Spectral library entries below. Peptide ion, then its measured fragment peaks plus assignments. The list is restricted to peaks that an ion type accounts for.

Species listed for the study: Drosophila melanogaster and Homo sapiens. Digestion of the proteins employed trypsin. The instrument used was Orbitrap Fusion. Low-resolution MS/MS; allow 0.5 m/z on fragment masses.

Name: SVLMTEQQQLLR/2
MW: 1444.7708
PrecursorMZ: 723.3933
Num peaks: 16
159.1 55 a2
169.2 20 b2-H2O
175.1 30 y1
187.1 82 b2
288.2 22 y2
300.2 67 b3
401.2 18 y3
529.2 19 y4
657.4 28 y5
785.4 42 y6
914.4 50 y7
915.4 16 y7 iso1
1015.4 100 y8
1016.4 41 y8 iso1
1146.5 51 y9
1147.5 23 y9 iso1
How sure: near certain

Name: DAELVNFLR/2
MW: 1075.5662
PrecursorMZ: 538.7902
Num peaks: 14
288.6 14 y2
316.4 63 b3
429.4 15 b4
435.5 15 y3
532.4 9 y4-NH3
549.4 79 y4
550.4 18 y4 iso1
648.4 100 y5
649.3 32 y5 iso1
761.5 74 y6
762.4 29 y6 iso1
771.4 15 b7-H2O
890.5 36 y7
891.4 16 y7 iso1
How sure: near certain